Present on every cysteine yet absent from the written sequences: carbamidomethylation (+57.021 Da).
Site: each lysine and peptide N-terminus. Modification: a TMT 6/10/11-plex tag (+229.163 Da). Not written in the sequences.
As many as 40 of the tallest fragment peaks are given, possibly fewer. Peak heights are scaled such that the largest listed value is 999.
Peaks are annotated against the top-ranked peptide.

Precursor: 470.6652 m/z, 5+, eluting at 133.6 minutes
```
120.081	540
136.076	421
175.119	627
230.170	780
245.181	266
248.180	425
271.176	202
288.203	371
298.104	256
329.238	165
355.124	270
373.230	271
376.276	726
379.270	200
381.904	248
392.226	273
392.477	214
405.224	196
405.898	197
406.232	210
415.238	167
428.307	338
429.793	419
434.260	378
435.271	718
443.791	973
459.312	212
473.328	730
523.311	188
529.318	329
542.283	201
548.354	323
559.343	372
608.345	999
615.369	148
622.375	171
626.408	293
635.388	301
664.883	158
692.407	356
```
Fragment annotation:
y1 +R	175.119
y2 +L	288.203
y3 +F	435.271
y4 +L	548.354
y5 +S	635.388
y6 +G	692.407
y7++ +H	415.238
b3++ +LKG	379.270
b4++ +E	443.791
y2-NH3	271.176
y7-H2O++	406.232
F immonium	120.081
cleaved tag	230.170
Suggested sequence: LKGEMM(ox)DLQHGSLFLR
Estimated confidence: weak, 55%
Could also be: LKGEM(ox)MDLQHGSLFLR - very weak, 35%
The fragments leave the site open.
Source protein: L-lactate dehydrogenase A chain (LDHA, P00338)
Protein positions: 58-73
Taxon: Homo sapiens

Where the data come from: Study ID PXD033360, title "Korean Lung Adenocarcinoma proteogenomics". Sample species: Homo sapiens. Proteogenomic study of lung adenocarcinoma in never-smokers lacking EGFR and ALK alterations, integrating genome, transcriptome and TMT-based proteome and phosphoproteome of tumors and adjacent normal tissue. Tumors were classified into proliferation, immune, angiogenesis and metabolism subgroups with distinct outcomes. Each run is one high-pH fraction of a TMT 10-plex set mixing several patients' samples. The sample: material: lung tissue; clinical group: never-smoker lung adenocarcinoma without EGFR or ALK alteration; extract: tryptic peptides, high-pH reversed-phase fraction, global proteome; fraction: 22. Digestion was done with trypsin. Mass spectrometer Q Exactive, fragmentation HCD.